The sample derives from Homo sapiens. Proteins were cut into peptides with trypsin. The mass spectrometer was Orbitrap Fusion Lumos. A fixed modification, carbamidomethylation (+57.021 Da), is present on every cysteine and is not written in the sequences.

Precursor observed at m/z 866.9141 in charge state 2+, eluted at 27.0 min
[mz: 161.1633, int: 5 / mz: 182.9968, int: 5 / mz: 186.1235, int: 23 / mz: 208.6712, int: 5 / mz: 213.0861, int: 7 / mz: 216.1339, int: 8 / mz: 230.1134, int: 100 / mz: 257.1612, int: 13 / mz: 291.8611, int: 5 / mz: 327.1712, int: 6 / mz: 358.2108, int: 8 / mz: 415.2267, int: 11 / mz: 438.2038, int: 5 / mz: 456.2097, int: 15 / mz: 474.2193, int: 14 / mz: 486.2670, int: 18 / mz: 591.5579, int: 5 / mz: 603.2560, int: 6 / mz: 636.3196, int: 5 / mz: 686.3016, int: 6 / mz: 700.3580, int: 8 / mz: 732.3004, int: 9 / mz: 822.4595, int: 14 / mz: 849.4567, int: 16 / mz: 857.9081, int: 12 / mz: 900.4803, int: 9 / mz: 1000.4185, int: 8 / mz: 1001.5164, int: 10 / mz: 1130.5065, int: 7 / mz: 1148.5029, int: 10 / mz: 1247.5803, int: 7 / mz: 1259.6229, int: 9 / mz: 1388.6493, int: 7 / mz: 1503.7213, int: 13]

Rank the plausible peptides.
ESKEEETSIDVAGKPN
Estimated confidence: almost certain

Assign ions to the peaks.
186.1235 [GK internal], 213.0861 [y2-NH3], 216.1339 [SK internal], 230.1134 [y2], 257.1612 [AGK internal], 327.1712 [b3-H2O], 358.2108 [y3], 415.2267 [y4], 456.2097 [b4-H2O], 474.2193 [b4], 486.2670 [y5], 603.2560 [b5], 700.3580 [y7], 732.3004 [b6], 857.9081 [precursor-H2O++], 900.4803 [y9], 1001.5164 [y10], 1130.5065 [b10-H2O], 1148.5029 [b10], 1247.5803 [b11], 1259.6229 [y12], 1388.6493 [y13], 1503.7213 [b14]